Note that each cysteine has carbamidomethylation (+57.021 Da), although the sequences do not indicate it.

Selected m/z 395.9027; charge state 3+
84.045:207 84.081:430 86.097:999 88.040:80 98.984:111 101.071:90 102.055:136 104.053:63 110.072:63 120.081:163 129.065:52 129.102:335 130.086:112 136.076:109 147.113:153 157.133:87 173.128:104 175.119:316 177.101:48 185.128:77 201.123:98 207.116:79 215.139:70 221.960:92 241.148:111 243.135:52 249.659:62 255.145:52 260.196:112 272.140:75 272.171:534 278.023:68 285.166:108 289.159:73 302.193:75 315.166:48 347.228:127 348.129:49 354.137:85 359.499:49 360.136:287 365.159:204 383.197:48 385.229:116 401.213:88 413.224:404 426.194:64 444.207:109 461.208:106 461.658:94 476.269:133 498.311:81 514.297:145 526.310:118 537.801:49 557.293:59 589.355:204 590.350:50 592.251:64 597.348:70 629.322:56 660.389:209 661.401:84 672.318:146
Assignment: RQQIAIESLK [almost certain, 99%]
Theoretical neutral mass: 1184.6877 Da
Bond coverage: 8 of 9
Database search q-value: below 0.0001
Species: Bacillus atrophaeus
Precursor neutral mass: 1184.686 Da
Labelled peaks:
84.045 207 imm. E-H2O
84.081 430 imm. K-NH3
86.097 999 imm. L/I
88.040 80 unassigned
98.984 111 unassigned
101.071 90 imm. Q
102.055 136 imm. E
104.053 63 unassigned
110.072 63 unassigned
120.081 163 unassigned
129.065 52 unassigned
129.102 335 y(1)-H2O
130.086 112 y(1)-NH3
136.076 109 unassigned
147.113 153 y(1)
157.133 87 unassigned
173.128 104 unassigned
175.119 316 unassigned
177.101 48 unassigned
185.128 77 unassigned
201.123 98 unassigned
207.116 79 b(3)++
215.139 70 unassigned
221.960 92 unassigned
241.148 111 unassigned
243.135 52 unassigned
249.659 62 unassigned
255.145 52 b(4)-NH3++
260.196 112 y(2)
272.140 75 unassigned
272.171 534 unassigned
278.023 68 unassigned
285.166 108 b(2)
289.159 73 unassigned
302.193 75 unassigned
315.166 48 unassigned
347.228 127 y(3)
348.129 49 unassigned
354.137 85 unassigned
359.499 49 unassigned
360.136 287 unassigned
365.159 204 unassigned
383.197 48 unassigned
385.229 116 a(3)
401.213 88 unassigned
413.224 404 b(3)
426.194 64 unassigned
444.207 109 unassigned
461.208 106 unassigned
461.658 94 unassigned
476.269 133 y(4)
498.311 81 a(4)
514.297 145 unassigned
526.310 118 b(4)
537.801 49 unassigned
557.293 59 unassigned
589.355 204 y(5)
590.350 50 unassigned
592.251 64 unassigned
597.348 70 b(5)
629.322 56 unassigned
660.389 209 y(6)
661.401 84 unassigned
672.318 146 unassigned

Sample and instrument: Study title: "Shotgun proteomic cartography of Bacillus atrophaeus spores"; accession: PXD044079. Organism: Bacillus atrophaeus ATCC 9372. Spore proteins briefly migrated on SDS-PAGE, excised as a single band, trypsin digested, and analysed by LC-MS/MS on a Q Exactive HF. Recorded for this sample: strain: ATCC 9372; material: spores; extract: SDS-PAGE single band, trypsin digest. Protease for the digest: trypsin. Measurements were performed with Q Exactive HF as the instrument.